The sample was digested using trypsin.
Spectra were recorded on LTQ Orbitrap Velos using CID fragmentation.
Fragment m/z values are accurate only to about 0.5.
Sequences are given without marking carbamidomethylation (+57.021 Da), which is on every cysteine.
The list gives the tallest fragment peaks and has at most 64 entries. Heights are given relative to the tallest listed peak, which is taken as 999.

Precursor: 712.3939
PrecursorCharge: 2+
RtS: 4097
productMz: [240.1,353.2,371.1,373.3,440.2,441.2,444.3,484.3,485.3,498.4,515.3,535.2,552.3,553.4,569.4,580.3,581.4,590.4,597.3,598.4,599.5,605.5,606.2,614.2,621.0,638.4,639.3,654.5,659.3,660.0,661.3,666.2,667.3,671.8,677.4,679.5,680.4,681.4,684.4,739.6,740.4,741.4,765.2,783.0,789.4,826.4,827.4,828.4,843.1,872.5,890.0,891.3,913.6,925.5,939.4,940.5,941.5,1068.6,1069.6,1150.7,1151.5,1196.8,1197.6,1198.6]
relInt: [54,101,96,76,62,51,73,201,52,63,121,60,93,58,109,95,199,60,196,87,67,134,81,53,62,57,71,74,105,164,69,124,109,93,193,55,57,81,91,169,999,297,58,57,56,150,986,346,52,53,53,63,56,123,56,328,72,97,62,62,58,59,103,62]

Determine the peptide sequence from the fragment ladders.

Precursor at m/z 712.3939 and 2+, hence neutral mass 1422.773 Da.

y fragments, read from the C-terminus, starting with one water and one proton (19.018):
y ion 373.3: +354.3 = an unresolved gap
y ion 444.3: +71.0 = A
y ion 515.3: +71.0 = A
y ion 740.4: +225.1 = a mass that would fit K/Q + P
y ion 827.4: +87.0 = S
y ion 940.5: +113.1 = L/I
y ion 1068.6: +128.1 = K/Q
y ion 1197.6: +129.0 = E
Spacing between the final y ion and MH+: 226.2 = a mass that would fit E + P, or L/I + L/I

b ions: N-terminus first, starting mass one proton (1.007):
b ion 484.3: +483.3 = an unresolved gap
b ion 597.3: +113.0 = L/I
b ion 684.4: +87.1 = S

Result: <gap 226.2>E(K/Q)LS<gap 225.1>AA<gap 354.3>, incomplete where a mass is shown. L stands for leucine or isoleucine, which have the same mass.

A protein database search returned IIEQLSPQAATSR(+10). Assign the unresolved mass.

II weighs 226.168, for the gap of 226.2.
PQ weighs 225.111, for the gap of 225.1.
TSR(+10) weighs 354.189, for the gap of 354.3.
Whole peptide: calculated 1422.771 Da, measured 1422.773.

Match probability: 99%
Annotation:
y7 2+ 371.1
y3 373.3
y4 444.3
b4 484.3
b4 iso1 485.3
y5 515.3
a5 569.4
b5-NH3 580.3
b5 597.3
b5 iso1 598.4
b6 684.4
y7 740.4
y7 iso1 741.4
y8 827.4
y8 iso1 828.4
y9 940.5
y9 iso1 941.5
y10 1068.6
y10 iso1 1069.6
y11 1197.6
y11 iso1 1198.6